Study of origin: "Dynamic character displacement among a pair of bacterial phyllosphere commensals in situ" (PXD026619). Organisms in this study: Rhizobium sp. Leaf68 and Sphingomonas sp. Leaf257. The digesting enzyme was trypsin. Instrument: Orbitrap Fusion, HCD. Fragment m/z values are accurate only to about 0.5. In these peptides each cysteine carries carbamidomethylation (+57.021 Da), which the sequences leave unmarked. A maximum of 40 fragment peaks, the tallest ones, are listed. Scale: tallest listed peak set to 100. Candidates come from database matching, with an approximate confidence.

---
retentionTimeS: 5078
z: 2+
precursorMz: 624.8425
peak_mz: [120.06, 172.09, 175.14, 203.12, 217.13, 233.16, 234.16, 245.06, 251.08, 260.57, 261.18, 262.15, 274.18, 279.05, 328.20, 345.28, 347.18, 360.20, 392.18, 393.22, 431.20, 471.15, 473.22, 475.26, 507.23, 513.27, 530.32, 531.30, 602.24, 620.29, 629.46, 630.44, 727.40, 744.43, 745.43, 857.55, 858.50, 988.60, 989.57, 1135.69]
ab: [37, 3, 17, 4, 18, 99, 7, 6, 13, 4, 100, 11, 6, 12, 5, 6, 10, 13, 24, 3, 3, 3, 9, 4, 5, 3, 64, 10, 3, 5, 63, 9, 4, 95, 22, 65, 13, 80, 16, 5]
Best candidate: IFMLDVGQAVR (0.99)
PTMs: none; Theoretical neutral mass: 1247.6696 Da; Precursor error: +0.7 ppm; Backbone bonds with an ion: 10 of 10; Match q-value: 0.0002; Neutral mass: 1247.670 Da; Stretches of unproven order: none
Peak annotations: 120.06 (imm(F)), 175.14 (y1+), 233.16 (a2+), 261.18 (b2+), 274.18 (y2+), 328.20 (y3-NH3+), 345.28 (y3+), 392.18 (b3+), 393.22 (b3+ isotope), 473.22 (y4+), 513.27 (y5-NH3+), 530.32 (y5+), 531.30 (y5+ isotope), 602.24 (b5-H2O+), 620.29 (b5+), 629.46 (y6+), 630.44 (y6+ isotope), 727.40 (y7-NH3+), 744.43 (y7+), 745.43 (y7+ isotope), 857.55 (y8+), 858.50 (y8+ isotope), 988.60 (y9+), 989.57 (y9+ isotope), 1135.69 (y10+)